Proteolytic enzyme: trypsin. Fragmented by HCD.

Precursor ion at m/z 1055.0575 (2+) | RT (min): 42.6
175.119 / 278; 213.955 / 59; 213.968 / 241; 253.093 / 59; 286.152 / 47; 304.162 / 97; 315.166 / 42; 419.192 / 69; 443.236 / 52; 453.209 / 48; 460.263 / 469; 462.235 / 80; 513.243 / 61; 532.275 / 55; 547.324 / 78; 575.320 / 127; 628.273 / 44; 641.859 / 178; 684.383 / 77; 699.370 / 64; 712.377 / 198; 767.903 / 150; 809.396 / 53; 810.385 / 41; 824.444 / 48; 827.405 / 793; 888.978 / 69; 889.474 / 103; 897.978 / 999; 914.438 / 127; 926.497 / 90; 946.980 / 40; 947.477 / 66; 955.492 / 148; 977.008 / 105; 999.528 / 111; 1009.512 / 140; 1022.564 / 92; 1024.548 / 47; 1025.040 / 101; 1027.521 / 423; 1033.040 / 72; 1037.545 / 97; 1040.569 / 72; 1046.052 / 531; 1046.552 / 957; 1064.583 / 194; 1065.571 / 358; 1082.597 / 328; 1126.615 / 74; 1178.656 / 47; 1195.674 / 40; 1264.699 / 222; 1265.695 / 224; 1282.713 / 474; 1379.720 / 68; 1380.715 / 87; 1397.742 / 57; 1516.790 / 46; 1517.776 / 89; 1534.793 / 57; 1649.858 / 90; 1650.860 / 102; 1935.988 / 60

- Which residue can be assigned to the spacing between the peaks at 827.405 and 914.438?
  The residue mass of serine (S) is 87.032, which matches the gap of 87.033.

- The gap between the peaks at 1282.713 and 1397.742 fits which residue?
  The interval measures 115.029 and matches aspartate (D), residue mass 115.027.

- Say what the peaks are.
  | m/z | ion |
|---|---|
| 175.119 | y(1) |
| 304.162 | y(2) |
| 460.263 | y(3) |
| 1082.597 | y(9) |
| 1195.674 | y(10) |
| 1282.713 | y(11) |
| 641.859 | y(11) 2+ |
| 1397.742 | y(12) |
| 699.370 | y(12) 2+ |
| 1534.793 | y(13) |
| 824.444 | y(14) 2+ |
| 897.978 | y(15) 2+ |
| 955.492 | y(16) 2+ |
| 315.166 | b(3) |
| 462.235 | b(4) |
| 575.320 | b(5) |
| 712.377 | b(6) |
| 827.405 | b(7) |
| 914.438 | b(8) |
| 1027.521 | b(9) |
| 1649.858 | b(15) |
| 286.152 | y(2)-H2O |
| 443.236 | y(3)-NH3 |
| 1064.583 | y(9)-H2O |
| 1065.571 | y(9)-NH3 |
| 1178.656 | y(10)-NH3 |
| 1264.699 | y(11)-H2O |
| 1265.695 | y(11)-NH3 |
| 1379.720 | y(12)-H2O |
| 1380.715 | y(12)-NH3 |
| 888.978 | y(15)-H2O 2+ |
| 889.474 | y(15)-NH3 2+ |
| 946.980 | y(16)-NH3 2+ |
| 809.396 | b(7)-H2O |
| 810.385 | b(7)-NH3 |
| 1009.512 | b(9)-H2O |
| 547.324 | a(5) |
| 684.383 | a(6) |
| 999.528 | a(9) |
| 1046.052 | precursor-H2O 2+ |
| 1046.552 | precursor-NH3 2+ |
| 253.093 | internal HD |
| 453.209 | internal IHDS |
| 513.243 | internal DFIH |
| 947.477 | y(16)-NH3 2+ isotope |
| 1650.860 | b(15) isotope |

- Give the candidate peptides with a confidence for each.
  AKDFIHDSLPPVLTDRER
ID confidence: 99%
Other possibilities: none

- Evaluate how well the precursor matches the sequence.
  The error is -0.5 ppm, given a calculated m/z of 1055.0580.

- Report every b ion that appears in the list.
  b3, b4, b5, b6, b7, b8, b9 and b15.

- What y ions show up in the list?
  y1, y2, y3, y9, y10, y11, y12, y13, y14, y15 and y16.

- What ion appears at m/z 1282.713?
  The ion y(11) gives the peak at m/z 1282.713; it corresponds to the last 11 residues (SLPPVLTDRER), charge 1+.